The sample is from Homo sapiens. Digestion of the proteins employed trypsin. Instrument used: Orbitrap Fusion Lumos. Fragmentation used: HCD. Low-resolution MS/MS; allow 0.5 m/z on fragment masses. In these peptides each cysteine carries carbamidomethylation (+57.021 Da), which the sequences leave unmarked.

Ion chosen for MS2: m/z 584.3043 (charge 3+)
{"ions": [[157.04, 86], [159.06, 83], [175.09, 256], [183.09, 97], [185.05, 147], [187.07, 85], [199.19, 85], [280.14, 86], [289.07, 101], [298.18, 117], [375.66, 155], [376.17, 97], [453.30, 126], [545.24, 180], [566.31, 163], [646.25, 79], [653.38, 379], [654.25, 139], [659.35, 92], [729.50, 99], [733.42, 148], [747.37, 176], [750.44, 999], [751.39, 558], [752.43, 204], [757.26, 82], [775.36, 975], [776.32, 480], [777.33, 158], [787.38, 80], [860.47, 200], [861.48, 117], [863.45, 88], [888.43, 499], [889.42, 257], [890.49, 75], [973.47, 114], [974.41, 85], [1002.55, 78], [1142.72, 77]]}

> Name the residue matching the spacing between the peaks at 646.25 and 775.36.
The distance between the peaks is 129.11, which fits the residue mass of glutamate (E), 129.04.

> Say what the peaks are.
y1-H2O at 157.04, b2^2+ at 159.06, y1 at 175.09, a2 or y2-NH3 at 289.07, y6^2+ at 375.66, y3 at 453.30, b4 at 545.24, y4 at 566.31, b5 at 646.25, y5 at 653.38, y5 isotope at 654.25, y6-NH3 at 733.42, a6 at 747.37, y6 at 750.44, y6 isotope at 751.39, b6-H2O at 757.26, b6 at 775.36, b6 isotope at 776.32, y7 at 863.45, b7 at 888.43, b7 isotope at 889.42

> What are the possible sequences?
CRIDTEILPSLFMR, 99%

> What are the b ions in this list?
b2, b4, b5, b6 and b7.

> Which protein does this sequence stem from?
Mediator of RNA polymerase II transcription subunit 16 (MED16, Q9Y2X0), residues 253 to 266.

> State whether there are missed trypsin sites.
1, located after R2.

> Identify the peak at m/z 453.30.
The peak at m/z 453.30 is assigned to y3, which represents the last 3 residues (FMR), charge 1+.